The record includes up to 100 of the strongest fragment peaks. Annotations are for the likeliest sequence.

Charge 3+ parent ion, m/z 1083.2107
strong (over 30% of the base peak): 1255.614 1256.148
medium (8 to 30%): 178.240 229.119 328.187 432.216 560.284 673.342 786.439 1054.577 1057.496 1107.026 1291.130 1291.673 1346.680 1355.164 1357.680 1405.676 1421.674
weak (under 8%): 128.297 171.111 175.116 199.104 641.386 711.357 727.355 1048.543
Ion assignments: 175.116 = y1; 432.216 = y3; 560.284 = y4; 786.439 = y6; 1048.543 = y8; 1421.674 = y11; 171.111 = b2; 711.357 = b8-NH3
Top hit: GLLTSGAQSLVSKPVSEGDPEM(ox)FDILQQER
Estimated confidence: about even, 60%

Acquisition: Sample details: organism: Saccharomyces cerevisiae. The peptides come from proteins digested with trypsin. Fragmentation used: HCD.